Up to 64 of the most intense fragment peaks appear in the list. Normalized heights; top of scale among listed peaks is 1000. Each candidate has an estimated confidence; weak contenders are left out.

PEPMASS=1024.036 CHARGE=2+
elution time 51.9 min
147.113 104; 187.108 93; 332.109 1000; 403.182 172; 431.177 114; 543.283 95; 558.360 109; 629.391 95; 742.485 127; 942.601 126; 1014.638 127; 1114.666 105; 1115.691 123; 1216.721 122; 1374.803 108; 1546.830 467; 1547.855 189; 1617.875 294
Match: TDDVAGDGTTTATVLAQALVK
Estimated confidence: strong
Modified residues: none
Molecular formula: C86H147N23O34
Monoisotopic mass: 2046.0481 Da
Bonds covered: 8 of 20
Protein match: Chaperonin GroEL (groEL, A0A9R0UDX7)
Residues: 80-100
Taxon: Amycolatopsis mediterranei
Order taken from the database: T1-D3, A5-T10, T11-A12, T13-V14, Q17-V20
Fragment assignments:
332.109 → b3
403.182 → a4
742.485 → y7
942.601 → y9
431.177 → b4
558.360 → y5
1114.666 → y11
147.113 → y1
629.391 → y6

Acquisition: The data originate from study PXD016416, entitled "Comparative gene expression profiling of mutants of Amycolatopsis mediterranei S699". The sample material stems from Amycolatopsis mediterranei S699. Sample conditions: material: cells. Proteolysis: trypsin. Data were collected on Q Exactive.